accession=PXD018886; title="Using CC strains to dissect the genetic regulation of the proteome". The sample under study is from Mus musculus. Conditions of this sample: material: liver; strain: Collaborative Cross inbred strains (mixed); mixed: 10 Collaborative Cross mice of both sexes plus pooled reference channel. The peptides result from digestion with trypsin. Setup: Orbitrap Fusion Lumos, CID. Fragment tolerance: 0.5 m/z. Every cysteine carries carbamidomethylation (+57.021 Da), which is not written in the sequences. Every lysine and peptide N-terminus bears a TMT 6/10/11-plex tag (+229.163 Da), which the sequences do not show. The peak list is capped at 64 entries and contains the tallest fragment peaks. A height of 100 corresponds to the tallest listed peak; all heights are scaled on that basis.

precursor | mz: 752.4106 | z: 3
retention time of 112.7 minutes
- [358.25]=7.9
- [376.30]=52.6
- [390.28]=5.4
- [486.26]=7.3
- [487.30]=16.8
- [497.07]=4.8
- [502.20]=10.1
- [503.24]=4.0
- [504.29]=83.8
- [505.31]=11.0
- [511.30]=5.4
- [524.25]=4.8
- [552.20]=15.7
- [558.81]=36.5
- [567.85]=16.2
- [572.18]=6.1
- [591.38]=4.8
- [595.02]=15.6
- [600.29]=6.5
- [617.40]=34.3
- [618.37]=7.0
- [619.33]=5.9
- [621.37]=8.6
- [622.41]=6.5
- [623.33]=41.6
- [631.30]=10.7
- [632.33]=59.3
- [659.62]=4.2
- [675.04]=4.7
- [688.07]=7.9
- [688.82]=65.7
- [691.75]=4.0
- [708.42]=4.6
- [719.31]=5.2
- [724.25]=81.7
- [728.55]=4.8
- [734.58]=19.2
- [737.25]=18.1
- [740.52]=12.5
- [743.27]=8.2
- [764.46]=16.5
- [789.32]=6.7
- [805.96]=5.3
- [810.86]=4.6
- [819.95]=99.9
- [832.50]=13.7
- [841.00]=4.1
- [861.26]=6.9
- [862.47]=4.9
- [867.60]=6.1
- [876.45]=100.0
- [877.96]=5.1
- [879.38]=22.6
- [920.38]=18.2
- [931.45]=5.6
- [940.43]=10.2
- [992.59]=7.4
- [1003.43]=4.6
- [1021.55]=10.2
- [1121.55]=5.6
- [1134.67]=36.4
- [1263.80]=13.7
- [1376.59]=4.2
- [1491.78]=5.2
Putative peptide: QCIGTMTIEIDFLQK (near certain)
Explained intensity: 75% | Bond coverage: 11 of 14 | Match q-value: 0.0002 | Neutral mass: 2254.210 Da
Fragment matches: y1 376.30, y2 504.29, y3 617.40, y4 764.46, y5 879.38, y6 992.59, y7 1121.55, b3 631.30, b5 789.32, b6 920.38, b7 1021.55, b7^2 511.30, b8 1134.67, b8^2 567.85, b9 1263.80, b9^2 632.33, b10 1376.59, b10^2 688.82, b11 1491.78, b12^2 819.95, b13^2 876.45, y2-18 486.26, y2-17 487.30, y3-17 600.29, b7-18 1003.43, b7-18^2 502.20, b8-18^2 558.81, b9-18^2 623.33, b11-18^2 737.25, b12-18^2 810.86, b13-18^2 867.60, b14-18^2 931.45, b14^2 or y14-18^2 940.43, y2 iso1 505.31, y3 iso1 618.37